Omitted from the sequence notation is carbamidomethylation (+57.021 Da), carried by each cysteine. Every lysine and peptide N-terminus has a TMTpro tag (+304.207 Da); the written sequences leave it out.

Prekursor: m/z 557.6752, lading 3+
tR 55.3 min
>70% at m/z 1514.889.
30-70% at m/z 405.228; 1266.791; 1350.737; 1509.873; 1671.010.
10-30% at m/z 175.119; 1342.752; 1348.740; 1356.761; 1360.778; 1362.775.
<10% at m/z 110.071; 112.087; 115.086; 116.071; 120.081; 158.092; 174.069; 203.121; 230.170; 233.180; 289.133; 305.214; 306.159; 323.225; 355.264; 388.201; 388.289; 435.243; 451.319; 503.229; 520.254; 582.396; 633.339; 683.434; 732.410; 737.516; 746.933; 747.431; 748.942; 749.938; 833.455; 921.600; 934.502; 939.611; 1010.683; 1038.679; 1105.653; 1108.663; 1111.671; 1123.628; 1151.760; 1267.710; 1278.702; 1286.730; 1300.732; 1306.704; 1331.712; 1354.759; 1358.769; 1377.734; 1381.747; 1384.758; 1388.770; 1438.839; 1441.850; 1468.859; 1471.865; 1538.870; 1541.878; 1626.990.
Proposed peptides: {"KTTVLDVMR": "99%"}
Modified residues: only the fixed ones
Chemical formula: C61[13C]14H133N15[15N]4O20S
Calculated monoisotopic mass: 1670.0046 Da
Precursor error: -0.5 ppm
Bond coverage: 8 of 8
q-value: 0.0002
What each peak is: imm(R-NH3) 112.087; y1-NH3 158.092; y1 175.119; y2-NH3 289.133; whole tag 305.214; y2 306.159; y3-NH3 388.201; y3 405.228; y4-NH3 503.229; y4 520.254; y5 633.339; b7++ 683.434; y6 732.410; b1 737.516; y7 833.455; b3-H2O 921.600; y8 934.502; b3 939.611; a4 1010.683; b4 1038.679; b5 1151.760; b6 1266.791; precursor 1671.010

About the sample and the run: The sample was sourced from Rattus norvegicus. Conditions of this sample: material: hippocampus; time: young adult (8 weeks old at start); tmt mix: ethanol gavage and water gavage rats; fraction: 17. The protease here was trypsin. The experiment used Q Exactive HF as its mass spectrometer.